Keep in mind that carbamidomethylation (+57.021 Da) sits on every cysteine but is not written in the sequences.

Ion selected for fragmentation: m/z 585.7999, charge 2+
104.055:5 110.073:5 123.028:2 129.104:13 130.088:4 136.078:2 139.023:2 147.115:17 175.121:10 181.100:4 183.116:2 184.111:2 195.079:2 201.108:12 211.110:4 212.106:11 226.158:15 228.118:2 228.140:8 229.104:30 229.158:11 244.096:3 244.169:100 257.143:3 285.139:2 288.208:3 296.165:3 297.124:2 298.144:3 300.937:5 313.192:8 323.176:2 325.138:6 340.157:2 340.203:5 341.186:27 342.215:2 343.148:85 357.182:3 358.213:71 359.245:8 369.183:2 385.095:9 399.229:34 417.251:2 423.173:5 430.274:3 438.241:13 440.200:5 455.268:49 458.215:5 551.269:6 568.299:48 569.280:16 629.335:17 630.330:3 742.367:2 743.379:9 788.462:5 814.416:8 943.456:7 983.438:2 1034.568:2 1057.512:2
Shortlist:
1) LNEANPDELR | 90%
PTMs: none
Elemental formula: C48H79N15O19
Bond coverage: 8 of 9
Order not fixed by the main ion series: P6-D7
Explained peaks:
175.121  y1+ +R
288.208  y2+ +L
417.251  y3+ +E
629.335  y5+ +PD
743.379  y6+ +N
814.416  y7+ +A
943.456  y8+ +E
1057.512  y9+ +N
228.140  b2+ +LN
357.182  b3+ +E
211.110  b2-NH3+
340.157  b3-NH3+

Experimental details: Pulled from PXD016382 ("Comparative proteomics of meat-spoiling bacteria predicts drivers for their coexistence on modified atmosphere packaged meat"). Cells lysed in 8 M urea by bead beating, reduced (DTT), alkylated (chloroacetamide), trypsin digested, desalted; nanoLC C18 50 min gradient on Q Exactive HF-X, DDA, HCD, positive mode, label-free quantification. Sample details: material: bacterial cells; medium: meat simulation medium; time: exponential growth phase. Cleaved with trypsin. Instrument = Q Exactive HF-X; fragmentation = HCD.